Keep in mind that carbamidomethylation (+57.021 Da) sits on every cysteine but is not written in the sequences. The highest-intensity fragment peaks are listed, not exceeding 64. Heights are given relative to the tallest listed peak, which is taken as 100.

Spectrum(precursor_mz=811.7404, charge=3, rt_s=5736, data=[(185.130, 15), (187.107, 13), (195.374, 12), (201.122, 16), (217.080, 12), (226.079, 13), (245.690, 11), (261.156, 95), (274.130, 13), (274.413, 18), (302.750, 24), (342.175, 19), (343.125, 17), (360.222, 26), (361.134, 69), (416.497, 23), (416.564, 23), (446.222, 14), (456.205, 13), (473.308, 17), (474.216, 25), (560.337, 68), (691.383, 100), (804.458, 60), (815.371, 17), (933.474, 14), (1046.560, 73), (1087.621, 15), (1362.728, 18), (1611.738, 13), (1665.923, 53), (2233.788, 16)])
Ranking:
1. SASDILNNWATDVNQLMSLVNK (0.90)
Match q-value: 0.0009
Species: Drosophila melanogaster
Stretches of unproven order: S1-D4, L6-V13, N14-Q15, N21-K22
Fragment matches:
  691.38 y6
  261.16 y2
  1046.56 y9
  361.13 b4
  560.34 y5
  804.46 y7
  360.22 y3
  474.22 b5
  342.18 internal-LNN
  473.31 y4
  343.13 b4-H2O
  201.12 internal-SL
  446.22 a5
  1611.74 b15-H2O
  456.21 b5-H2O
  217.08 internal-TD

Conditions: organism=Drosophila melanogaster. Sample conditions: material: flight muscle. Digestion was done with trypsin. Fragmentation by HCD; spectra measured on Q Exactive HF.